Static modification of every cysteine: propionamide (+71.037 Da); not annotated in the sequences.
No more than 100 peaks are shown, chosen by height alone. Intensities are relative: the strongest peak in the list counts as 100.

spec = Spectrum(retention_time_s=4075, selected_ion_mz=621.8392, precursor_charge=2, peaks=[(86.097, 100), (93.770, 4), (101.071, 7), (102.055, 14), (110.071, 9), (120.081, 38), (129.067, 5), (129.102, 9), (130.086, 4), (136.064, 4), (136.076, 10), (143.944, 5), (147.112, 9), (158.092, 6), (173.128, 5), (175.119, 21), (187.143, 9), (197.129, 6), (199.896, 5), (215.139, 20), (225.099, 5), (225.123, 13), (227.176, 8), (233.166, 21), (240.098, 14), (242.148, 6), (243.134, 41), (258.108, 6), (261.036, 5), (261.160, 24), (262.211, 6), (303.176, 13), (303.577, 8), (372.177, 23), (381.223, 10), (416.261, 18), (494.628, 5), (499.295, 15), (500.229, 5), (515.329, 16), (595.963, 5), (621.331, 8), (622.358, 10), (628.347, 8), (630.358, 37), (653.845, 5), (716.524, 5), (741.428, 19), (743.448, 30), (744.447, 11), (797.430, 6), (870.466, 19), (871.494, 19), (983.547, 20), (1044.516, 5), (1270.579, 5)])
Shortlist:
  [Formyl]-TLEQIDVIQR (85%)
Molecular formula: C53H91N15O19 | Mass error: +1.8 ppm | Share of listed intensity explained: 55% | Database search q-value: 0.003 | Source protein: Dipeptidase 1 (DPEP1, Q3SZM7) | Residues: 98-107 | Precursor neutral mass: 1241.664 Da | Order not fixed by the main ion series: T1-L2
What each peak is: 86.097 [imm(L/I)], 101.071 [imm(Q)], 102.055 [a1], 158.092 [y1-17], 175.119 [y1], 215.139 [a2], 225.123 [b2-18], 240.098 [EQ-18 internal], 242.148 [QI internal], 243.134 [b2], 258.108 [EQ internal], 303.176 [y2], 372.177 [b3], 416.261 [y3], 500.229 [b4], 515.329 [y4], 630.358 [y5], 743.448 [y6], 744.447 [y6 iso1], 871.494 [y7]

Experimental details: Taxon: Bos taurus. Proteolysis: trypsin. Data acquired on Q Exactive HF.